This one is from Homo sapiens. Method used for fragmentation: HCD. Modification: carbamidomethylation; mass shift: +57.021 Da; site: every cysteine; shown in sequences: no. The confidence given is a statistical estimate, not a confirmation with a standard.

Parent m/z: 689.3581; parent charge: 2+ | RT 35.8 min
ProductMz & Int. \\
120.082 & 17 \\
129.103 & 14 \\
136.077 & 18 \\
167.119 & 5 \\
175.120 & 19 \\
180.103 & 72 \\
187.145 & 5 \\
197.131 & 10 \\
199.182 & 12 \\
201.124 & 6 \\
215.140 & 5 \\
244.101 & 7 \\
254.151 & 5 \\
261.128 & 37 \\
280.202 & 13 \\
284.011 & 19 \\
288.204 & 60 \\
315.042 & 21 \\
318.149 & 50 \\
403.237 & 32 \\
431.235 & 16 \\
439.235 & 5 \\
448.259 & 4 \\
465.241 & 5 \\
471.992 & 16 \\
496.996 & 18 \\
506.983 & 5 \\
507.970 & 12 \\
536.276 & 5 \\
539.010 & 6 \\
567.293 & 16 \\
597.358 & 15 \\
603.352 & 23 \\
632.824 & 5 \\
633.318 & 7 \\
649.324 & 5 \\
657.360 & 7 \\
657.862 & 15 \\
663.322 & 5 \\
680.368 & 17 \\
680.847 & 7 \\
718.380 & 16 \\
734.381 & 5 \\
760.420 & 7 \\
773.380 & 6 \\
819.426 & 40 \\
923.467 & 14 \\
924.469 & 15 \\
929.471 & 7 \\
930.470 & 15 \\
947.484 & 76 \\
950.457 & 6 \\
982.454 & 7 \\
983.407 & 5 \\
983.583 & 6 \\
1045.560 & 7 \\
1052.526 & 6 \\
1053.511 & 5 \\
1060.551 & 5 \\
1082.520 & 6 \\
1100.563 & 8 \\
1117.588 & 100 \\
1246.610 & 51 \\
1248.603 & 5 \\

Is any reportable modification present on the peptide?
Yes. Reportable: oxidation on M2.

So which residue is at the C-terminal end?
Residue: arginine (R).

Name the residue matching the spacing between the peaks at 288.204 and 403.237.
The separation is 115.033, consistent with aspartate (D) at residue mass 115.027.

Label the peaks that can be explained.
* 175.120 = y1 +R
* 288.204 = y2 +L
* 403.237 = y3 +D
* 603.352 = y5 +SI
* 718.380 = y6 +D
* 819.426 = y7 +T
* 947.484 = y8 +Q
* 1060.551 = y9 +I
* 1117.588 = y10 +G
* 632.824 = y11++ +M[+15.9949]
* 261.128 = b2 +LM[+15.9949]
* 318.149 = b3 +G
* 431.235 = b4 +I
* 929.471 = y8-H2O
* 930.470 = y8-NH3
* 465.241 = y8-H2O++
* 1100.563 = y10-NH3
* 1246.610 = y11-H2O
* 197.131 = b2-CH4SO
* 254.151 = b3-CH4SO
* 657.360 = prec-CH4SO++
* 680.368 = prec-H2O++
* 680.847 = prec-NH3++
* 201.124 = internal SI

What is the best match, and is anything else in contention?
LM[+15.9949]GIQTDSIDLR, probability 99%

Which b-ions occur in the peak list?
b2, b3 and b4.